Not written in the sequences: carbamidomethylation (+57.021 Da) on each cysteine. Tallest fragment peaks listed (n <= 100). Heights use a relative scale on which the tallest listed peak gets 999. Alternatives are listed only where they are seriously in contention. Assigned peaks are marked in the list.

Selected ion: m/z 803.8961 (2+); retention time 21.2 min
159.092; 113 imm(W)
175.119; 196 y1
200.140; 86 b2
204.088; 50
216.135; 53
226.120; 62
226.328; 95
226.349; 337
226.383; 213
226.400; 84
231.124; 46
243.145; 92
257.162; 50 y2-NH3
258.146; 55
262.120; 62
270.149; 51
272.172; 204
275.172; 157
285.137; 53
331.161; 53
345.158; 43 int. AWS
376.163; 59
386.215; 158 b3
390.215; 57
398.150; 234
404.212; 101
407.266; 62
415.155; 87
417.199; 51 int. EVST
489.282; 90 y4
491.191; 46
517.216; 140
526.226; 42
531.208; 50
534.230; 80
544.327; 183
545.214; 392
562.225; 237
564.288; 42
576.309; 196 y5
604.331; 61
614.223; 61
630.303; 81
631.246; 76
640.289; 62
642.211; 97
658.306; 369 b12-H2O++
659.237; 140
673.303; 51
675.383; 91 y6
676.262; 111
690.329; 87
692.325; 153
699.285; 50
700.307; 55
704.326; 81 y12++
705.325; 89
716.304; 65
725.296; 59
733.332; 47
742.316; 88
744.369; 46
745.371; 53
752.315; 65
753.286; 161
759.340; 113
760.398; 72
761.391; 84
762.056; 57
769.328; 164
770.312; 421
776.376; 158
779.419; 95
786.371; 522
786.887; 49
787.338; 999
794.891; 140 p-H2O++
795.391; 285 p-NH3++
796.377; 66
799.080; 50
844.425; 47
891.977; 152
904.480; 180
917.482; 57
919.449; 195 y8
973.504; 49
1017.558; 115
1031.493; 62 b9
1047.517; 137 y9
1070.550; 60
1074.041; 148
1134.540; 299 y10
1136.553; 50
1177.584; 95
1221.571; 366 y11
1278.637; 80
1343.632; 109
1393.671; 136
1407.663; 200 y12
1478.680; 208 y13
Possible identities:
* KAWSSQDEVSTNVR 99%
Theoretical neutral mass: 1605.7747 Da; Precursor error: +1.8 ppm; Explained intensity: 27%; Source protein: Pleckstrin homology domain-containing family G member 3 (PLEKHG3, A1L390); Taxon: Homo sapiens

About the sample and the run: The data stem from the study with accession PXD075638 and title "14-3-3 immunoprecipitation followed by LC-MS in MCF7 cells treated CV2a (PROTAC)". The sample was obtained from Homo sapiens. Recorded for this sample: strain: MCF7; material: cells; extract: pan-14-3-3 immunoprecipitation. The protease here was trypsin. MS/MS on Orbitrap Exploris 480, fragmentation by HCD.